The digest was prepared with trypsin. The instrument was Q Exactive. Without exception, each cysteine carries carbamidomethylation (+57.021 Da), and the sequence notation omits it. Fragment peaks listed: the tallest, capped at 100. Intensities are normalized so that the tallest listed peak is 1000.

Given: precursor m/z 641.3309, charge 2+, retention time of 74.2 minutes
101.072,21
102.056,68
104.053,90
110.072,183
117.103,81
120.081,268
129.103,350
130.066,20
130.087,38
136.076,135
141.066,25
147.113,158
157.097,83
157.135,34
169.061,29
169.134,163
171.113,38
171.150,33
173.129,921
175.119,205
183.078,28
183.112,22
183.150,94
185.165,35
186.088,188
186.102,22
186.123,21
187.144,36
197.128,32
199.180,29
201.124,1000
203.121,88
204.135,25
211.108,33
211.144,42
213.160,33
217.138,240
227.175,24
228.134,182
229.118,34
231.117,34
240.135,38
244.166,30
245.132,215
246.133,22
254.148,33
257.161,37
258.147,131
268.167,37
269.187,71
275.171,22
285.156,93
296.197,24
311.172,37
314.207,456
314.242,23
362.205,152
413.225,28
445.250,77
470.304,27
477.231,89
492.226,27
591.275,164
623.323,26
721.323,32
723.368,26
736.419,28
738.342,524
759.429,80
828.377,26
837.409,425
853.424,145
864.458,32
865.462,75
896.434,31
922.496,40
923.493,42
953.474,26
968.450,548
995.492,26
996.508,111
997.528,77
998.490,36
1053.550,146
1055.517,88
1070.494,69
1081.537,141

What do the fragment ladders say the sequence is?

Neutral mass 1280.647 Da (precursor m/z 641.3309, 2+).

y series | from C-terminus | start H2O + H+ (19.018):
y1 147.113: +128.095 = K
y2 275.171: +128.058 = Q
y3 362.205: +87.034 = S
y4 477.231: +115.026 = D
y5 591.275: +114.044 = N
y6 738.342: +147.067 = F
y7 837.409: +99.067 = V
y8 968.450: +131.041 = M
y9 1081.537: +113.087 = L/I
Gap from the last y ion to MH+: 200.12 = a gap, perhaps L/I + S, or T + V

b ladder, read from the N-terminal end, beginning with a proton (1.007):
b2 201.124: +200.117 = a gap, perhaps L/I + S, or T + V
b3 314.207: +113.083 = L/I
b4 445.250: +131.043 = M

Putting the steps together: {200.117}LMVFNDSQK. This is not a full sequence. I and L are not distinguished.

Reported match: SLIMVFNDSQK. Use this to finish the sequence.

SL weighs 200.116, for the gap of 200.117.
Its calculated mass is 1280.643 Da, and the precursor gives 1280.647.

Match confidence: almost certain, 99%
Assigned peaks: 147.11 y1 | 275.17 y2 | 362.21 y3 | 477.23 y4 | 591.28 y5 | 738.34 y6 | 837.41 y7 | 968.45 y8 | 1081.54 y9 | 201.12 b2 | 314.21 b3 | 445.25 b4 | 129.10 y1-H2O | 130.09 y1-NH3 | 257.16 y2-H2O | 258.15 y2-NH3 | 721.32 y6-NH3 | 183.11 b2-H2O | 296.20 b3-H2O | 173.13 a2 | 199.18 int LI-CO | 203.12 int MV-CO | 217.14 int IM-CO | 227.18 int LI | 231.12 int MV | 245.13 int IM | 492.23 int MVFN | 101.07 imm. Q | 104.05 imm. M | 120.08 imm. F | 246.13 int IM M+1